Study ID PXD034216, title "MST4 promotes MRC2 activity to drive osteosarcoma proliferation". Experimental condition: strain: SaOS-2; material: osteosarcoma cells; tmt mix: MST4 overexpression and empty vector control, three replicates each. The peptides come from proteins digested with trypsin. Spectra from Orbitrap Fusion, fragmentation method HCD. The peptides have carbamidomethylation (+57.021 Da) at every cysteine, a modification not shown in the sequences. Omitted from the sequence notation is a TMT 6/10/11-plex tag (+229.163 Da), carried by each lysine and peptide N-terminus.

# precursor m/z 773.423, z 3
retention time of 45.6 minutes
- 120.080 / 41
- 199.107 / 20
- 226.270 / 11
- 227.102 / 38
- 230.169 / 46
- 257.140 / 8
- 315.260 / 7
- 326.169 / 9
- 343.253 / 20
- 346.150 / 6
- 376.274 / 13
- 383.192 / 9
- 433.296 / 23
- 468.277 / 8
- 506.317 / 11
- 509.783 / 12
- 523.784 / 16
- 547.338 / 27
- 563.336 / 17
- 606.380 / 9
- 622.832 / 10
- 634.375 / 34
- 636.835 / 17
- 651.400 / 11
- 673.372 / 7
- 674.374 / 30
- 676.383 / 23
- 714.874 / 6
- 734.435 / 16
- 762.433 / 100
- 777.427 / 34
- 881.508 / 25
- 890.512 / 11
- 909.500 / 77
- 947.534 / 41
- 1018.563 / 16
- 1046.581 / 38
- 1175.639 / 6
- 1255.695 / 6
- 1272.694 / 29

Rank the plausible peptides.
LYGAQFHPEVGLTENGK, very strong

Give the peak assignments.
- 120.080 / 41 imm F
- 199.107 / 20 PE-CO internal
- 226.270 / 11 ?
- 227.102 / 38 PE internal
- 230.169 / 46 cleaved tag
- 257.140 / 8 ?
- 315.260 / 7 a1
- 326.169 / 9 PEV internal
- 343.253 / 20 b1
- 346.150 / 6 ?
- 376.274 / 13 y1
- 383.192 / 9 PEVG internal
- 433.296 / 23 y2
- 468.277 / 8 ?
- 506.317 / 11 b2
- 509.783 / 12 ?
- 523.784 / 16 b7^2
- 547.338 / 27 y3
- 563.336 / 17 b3
- 606.380 / 9 a4
- 622.832 / 10 ?
- 634.375 / 34 b4
- 636.835 / 17 b9^2
- 651.400 / 11 ?
- 673.372 / 7 ?
- 674.374 / 30 ?
- 676.383 / 23 y4
- 714.874 / 6 b11^2
- 734.435 / 16 a5
- 762.433 / 100 b5
- 777.427 / 34 y5
- 881.508 / 25 a6
- 890.512 / 11 y6
- 909.500 / 77 b6
- 947.534 / 41 y7
- 1018.563 / 16 ?
- 1046.581 / 38 ?
- 1175.639 / 6 y9
- 1255.695 / 6 ?
- 1272.694 / 29 y10

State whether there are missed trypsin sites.
Zero.

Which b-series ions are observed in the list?
b1, b2, b3, b4, b5, b6, b7, b9 and b11.